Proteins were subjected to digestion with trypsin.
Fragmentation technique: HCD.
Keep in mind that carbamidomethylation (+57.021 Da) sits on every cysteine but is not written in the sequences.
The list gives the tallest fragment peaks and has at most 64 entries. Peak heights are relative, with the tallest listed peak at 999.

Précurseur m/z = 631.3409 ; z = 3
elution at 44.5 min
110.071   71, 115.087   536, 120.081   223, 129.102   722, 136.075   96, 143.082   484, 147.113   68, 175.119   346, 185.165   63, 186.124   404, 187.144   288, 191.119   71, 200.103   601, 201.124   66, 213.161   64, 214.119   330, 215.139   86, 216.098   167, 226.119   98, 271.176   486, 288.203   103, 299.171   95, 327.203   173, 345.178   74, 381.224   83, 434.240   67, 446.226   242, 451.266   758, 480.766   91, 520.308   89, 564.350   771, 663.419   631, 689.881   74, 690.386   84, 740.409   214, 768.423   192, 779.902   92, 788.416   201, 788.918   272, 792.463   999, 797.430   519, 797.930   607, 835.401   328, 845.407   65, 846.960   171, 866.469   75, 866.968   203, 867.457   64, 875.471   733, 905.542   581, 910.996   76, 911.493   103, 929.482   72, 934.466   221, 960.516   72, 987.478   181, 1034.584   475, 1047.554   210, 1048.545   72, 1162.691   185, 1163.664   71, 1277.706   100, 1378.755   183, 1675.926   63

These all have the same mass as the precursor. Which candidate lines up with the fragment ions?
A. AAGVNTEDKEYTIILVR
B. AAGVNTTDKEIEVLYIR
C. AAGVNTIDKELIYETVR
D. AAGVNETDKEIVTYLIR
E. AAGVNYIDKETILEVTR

Option B. Totals of matched b and y ions: 11 for A, 21 for B, 11 for C, 11 for D and 10 for E.

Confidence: 0.99
Explained peaks:
y1 +R	175.12
y2 +I	288.20
y3 +Y	451.27
y4 +L	564.35
y5 +V	663.42
y6 +E	792.46
y7 +I	905.54
y8 +E	1034.58
y9 +K	1162.69
y10 +D	1277.71
y11 +T	1378.76
y11^2	689.88
y12^2 +T	740.41
y13^2 +N	797.43
y14^2 +V	846.96
y15^2 +G	875.47
y16^2 +A	911.00
b2 +AA	143.08
b3 +G	200.10
b4 +V	299.17
b10	987.48
y2-NH3	271.18
y3-NH3	434.24
y13-H2O^2	788.42
y13-NH3^2	788.92
y15-H2O^2	866.47
y15-NH3^2	866.97
a2	115.09
VL-CO internal	185.17
VN-CO internal	186.12
VL internal	213.16
VN internal	214.12
NT internal	216.10
TDK internal	345.18
TTDK internal	446.23
imm(Y)	136.08
y11^2+i	690.39
y13^2+i	797.93
y16^2+i	911.49